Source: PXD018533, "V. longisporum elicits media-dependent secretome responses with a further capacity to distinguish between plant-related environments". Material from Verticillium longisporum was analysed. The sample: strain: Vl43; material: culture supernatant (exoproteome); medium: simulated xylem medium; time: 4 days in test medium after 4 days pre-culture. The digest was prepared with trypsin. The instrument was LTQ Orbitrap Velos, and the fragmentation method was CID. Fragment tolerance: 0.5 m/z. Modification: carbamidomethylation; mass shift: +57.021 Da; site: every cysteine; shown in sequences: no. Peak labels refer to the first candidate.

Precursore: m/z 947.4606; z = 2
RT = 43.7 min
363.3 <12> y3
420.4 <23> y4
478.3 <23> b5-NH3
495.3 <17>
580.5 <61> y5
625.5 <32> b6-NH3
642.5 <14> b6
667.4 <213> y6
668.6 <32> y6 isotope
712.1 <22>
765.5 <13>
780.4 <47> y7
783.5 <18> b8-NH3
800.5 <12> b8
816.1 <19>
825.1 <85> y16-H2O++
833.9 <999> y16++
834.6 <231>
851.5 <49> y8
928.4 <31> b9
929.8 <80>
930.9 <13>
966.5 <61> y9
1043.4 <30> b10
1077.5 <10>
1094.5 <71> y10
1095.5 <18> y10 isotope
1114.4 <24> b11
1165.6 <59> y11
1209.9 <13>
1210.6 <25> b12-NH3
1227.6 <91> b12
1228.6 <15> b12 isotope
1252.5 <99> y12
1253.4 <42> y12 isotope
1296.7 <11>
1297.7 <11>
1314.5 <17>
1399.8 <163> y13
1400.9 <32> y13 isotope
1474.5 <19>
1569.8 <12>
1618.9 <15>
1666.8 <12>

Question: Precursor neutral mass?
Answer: Using (m/z − 1.00728) × 2, the mass is 1892.907 Da.

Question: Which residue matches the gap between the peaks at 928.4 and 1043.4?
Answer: A gap of 115.0 fits aspartate (D), residue mass 115.0.

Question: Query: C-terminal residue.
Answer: That is arginine (R).

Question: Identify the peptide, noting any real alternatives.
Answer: LNPGIFSAQDALSCGSTR
Certainty: 0.99